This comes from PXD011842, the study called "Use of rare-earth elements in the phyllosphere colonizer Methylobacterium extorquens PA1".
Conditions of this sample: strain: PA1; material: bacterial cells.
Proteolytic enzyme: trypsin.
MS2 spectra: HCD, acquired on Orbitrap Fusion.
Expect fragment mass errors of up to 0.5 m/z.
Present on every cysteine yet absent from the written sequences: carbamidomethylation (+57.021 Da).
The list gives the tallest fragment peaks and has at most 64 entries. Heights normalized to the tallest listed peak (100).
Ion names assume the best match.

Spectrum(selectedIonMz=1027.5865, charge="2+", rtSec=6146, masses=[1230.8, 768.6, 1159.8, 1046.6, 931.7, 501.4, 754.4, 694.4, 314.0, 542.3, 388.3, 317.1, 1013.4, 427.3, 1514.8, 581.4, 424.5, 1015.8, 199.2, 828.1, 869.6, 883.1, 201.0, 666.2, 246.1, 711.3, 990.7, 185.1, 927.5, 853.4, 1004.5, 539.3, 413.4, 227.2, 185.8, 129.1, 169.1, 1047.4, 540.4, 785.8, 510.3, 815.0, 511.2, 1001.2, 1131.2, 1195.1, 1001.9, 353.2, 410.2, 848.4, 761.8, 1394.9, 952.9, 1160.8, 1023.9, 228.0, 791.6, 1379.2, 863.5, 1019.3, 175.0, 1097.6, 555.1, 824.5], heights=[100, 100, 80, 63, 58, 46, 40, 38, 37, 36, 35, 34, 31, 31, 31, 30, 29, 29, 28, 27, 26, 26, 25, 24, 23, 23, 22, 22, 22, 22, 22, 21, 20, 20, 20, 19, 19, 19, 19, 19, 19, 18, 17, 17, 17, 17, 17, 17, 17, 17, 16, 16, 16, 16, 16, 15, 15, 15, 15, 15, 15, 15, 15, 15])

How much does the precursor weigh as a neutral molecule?
Using (m/z − 1.00728) × 2, the mass is 2053.158 Da.

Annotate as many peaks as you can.
y1	175.0
y2	246.1
y3	317.1
y4	388.3
y5	501.4
y8	768.6
y9	931.7
y10	1046.6
y11	1159.8
y12	1230.8
y15	1514.8
b2	227.2
b4	427.3
b7	711.3
b8	824.5
b7-NH3	694.4
b10-H2O	990.7
a2	199.2
y10 13C	1047.4
y11 13C	1160.8

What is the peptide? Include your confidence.
LLAELNGLALDYPAVIAAAR
Confidence in the match: 99%
Alternatives: nothing close

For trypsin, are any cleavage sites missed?
No site was missed.

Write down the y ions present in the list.
y1, y2, y3, y4, y5, y8, y9, y10, y11, y12 and y15.